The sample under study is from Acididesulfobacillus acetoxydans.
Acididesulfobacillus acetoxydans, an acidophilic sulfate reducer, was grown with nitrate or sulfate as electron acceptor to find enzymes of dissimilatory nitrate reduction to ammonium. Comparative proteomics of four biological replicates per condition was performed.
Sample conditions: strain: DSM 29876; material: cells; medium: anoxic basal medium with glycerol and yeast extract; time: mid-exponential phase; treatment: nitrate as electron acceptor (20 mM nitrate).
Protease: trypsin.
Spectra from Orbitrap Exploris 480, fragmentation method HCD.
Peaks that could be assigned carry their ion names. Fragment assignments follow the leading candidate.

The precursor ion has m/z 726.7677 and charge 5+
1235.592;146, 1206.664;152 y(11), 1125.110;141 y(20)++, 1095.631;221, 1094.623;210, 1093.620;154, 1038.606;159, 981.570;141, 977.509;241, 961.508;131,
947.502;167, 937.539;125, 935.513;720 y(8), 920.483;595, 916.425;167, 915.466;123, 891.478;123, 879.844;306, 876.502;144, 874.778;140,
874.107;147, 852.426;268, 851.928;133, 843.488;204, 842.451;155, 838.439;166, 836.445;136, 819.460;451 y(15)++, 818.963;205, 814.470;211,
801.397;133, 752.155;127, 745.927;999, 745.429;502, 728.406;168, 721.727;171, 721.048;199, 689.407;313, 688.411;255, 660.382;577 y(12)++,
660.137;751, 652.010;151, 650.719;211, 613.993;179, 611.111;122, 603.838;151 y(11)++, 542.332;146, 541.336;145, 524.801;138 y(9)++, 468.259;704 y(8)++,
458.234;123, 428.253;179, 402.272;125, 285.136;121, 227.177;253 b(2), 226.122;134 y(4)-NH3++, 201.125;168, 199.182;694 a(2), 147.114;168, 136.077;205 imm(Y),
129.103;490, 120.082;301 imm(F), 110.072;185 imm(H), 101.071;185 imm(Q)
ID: LLGMTDHGPSM(ox)PGAPTLYHFGNLSALPQELHGVR (prob. 30%); alternatively LLGM(ox)TDHGPSMPGAPTLYHFGNLSALPQELHGVR (prob. 25%)
The site of the modification is ambiguous.
Precursor neutral mass: 3628.802 Da
Further peaks fit a co-eluting peptide: IDKAIFPGIQGGPLMHVIAAK, 3+, precursor 726.09. Ions: y(1) 147.114, y(4) 402.272, b(4) 428.253, b(5) 541.336, b(6) 688.411, y(11) 1093.620